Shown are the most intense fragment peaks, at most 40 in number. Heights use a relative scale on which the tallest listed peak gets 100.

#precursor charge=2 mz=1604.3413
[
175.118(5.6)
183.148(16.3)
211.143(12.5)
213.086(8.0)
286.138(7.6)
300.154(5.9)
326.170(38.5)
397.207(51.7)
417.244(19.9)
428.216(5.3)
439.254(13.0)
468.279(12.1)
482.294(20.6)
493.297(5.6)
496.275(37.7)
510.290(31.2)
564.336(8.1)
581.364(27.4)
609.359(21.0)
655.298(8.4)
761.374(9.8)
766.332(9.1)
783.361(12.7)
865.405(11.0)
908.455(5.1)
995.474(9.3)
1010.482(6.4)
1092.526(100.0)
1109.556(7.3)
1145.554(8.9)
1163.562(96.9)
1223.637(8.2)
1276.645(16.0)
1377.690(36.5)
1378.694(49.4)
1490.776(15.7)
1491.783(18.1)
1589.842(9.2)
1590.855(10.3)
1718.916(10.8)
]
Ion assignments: [(175.118, "y1 +R"), (417.244, "y3 +IE"), (761.374, "y7"), (995.474, "y9 +SF"), (1092.526, "y10 +P"), (1163.562, "y11 +A"), (1276.645, "y12 +I"), (1377.690, "y13 +T"), (1589.842, "y15 +VI"), (211.143, "b2 +LP"), (439.254, "b4 +ID"), (510.290, "b5 +A"), (609.359, "b6 +V"), (1490.776, "b14"), (1145.554, "y11-H2O"), (183.148, "a2"), (482.294, "a5"), (581.364, "a6"), (213.086, "internal PD"), (286.138, "internal DAV"), (300.154, "internal IDA"), (326.170, "internal PID"), (397.207, "internal PIDA"), (496.275, "internal PIDAV"), (655.298, "internal PDITNN"), (1378.694, "y13 13C"), (1491.783, "b14 13C"), (1590.855, "y15 13C")]
Candidate: LPIDAVPDITNNQVQVITIAPSFGATDIER
Reliability: firm
Other candidates: none
Formula: C142H231N37O47
Bonds covered: 14 of 29
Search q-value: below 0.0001
Organism: Flavobacterium johnsoniae
Neutral mass: 3206.668 Da
Order not fixed by the main ion series: L1-P2, I3-D4, P7-V14, V16-I17, S22-F23, G24-D27, I28-E29

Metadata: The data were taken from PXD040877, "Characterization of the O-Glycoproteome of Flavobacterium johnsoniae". The sample was prepared from Flavobacterium johnsoniae UW101. Digestion enzyme: trypsin. Instrument for these spectra: Orbitrap Fusion Lumos.